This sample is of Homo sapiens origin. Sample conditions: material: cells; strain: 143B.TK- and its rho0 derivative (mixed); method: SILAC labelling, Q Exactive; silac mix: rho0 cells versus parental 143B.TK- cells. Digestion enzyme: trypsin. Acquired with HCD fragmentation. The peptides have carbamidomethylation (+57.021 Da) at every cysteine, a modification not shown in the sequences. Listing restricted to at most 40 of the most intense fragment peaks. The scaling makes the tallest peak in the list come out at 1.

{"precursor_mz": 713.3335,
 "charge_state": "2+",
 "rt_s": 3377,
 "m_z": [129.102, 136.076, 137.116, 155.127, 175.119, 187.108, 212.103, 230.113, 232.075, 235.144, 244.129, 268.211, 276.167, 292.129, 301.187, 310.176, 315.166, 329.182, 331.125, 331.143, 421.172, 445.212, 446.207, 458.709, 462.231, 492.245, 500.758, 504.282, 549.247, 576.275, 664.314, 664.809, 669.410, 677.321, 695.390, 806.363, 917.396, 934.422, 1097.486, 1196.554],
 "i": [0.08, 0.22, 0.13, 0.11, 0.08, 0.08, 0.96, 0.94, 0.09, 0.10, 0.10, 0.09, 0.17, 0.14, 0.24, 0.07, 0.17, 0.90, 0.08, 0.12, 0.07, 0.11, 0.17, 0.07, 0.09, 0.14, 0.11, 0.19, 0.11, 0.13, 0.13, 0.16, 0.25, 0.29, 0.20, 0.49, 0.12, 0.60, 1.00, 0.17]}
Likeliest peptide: [Carbamyl]-SVVYQETNGETR, 99%
Chemical formula: C58H92N18O24; Calculated monoisotopic mass: 1424.6532 Da; Mass error: -0.5 ppm; From protein: Phosphoribosyl pyrophosphate synthase-associated protein 1 (PRPSAP1, Q14558); Species: Homo sapiens; Neutral mass: 1424.652 Da
Annotation: immonium Y = 136.076; y1 = 175.119; b2-H2O = 212.103; b2 = 230.113; y2 = 276.167; YQ internal = 292.129; a3 = 301.187; b3 = 329.182; YQE internal = 421.172; y8-H2O^2 = 458.709; y4 = 462.231; b4 = 492.245; y9^2 = 549.247; y5 = 576.275; y6 = 677.321; y7 = 806.363; y8-NH3 = 917.396; y8 = 934.422; y9 = 1097.486; y10 = 1196.554